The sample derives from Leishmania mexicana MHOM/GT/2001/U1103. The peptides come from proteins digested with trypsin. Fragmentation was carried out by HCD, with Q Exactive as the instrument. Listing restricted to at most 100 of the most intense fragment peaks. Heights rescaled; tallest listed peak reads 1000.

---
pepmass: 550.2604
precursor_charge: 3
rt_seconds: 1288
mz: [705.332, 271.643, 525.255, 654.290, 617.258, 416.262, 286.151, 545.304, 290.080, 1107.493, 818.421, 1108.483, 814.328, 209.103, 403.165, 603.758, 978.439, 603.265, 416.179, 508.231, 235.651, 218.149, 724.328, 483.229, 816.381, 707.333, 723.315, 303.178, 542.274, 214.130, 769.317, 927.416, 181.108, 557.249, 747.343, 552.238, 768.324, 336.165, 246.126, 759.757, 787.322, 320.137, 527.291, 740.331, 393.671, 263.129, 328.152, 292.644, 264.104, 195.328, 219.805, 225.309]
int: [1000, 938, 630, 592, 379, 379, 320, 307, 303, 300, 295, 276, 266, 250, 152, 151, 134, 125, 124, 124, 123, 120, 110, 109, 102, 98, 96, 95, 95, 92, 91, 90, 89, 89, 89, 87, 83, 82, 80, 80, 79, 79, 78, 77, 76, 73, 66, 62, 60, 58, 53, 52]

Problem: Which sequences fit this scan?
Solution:
* RRNDEC[Carbamidomethyl]IC[Carbamidomethyl]ELQR - 99%

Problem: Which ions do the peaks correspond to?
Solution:
214.130: b3++
263.129: b4-NH3++
271.643: b4++
286.151: y2-NH3
290.080: internal EC[Carbamidomethyl]
303.178: y2
336.165: b5++
403.165: internal EC[Carbamidomethyl]I
416.179: b6++
416.262: y3
525.255: b4-NH3
527.291: y4-H2O
542.274: b4
545.304: y4
617.258: b9++
654.290: b5-NH3
705.332: y5
814.328: b6-NH3
818.421: y6
927.416: b7-NH3
978.439: y7
1107.493: y8

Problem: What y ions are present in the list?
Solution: y2, y3, y4, y5, y6, y7 and y8.

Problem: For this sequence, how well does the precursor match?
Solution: The computed m/z is 550.2596; the error is therefore +1.5 ppm.

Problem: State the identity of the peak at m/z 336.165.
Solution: You are looking at b5++ at m/z 336.165, which corresponds to the first 5 residues (RRNDE), charge 2+.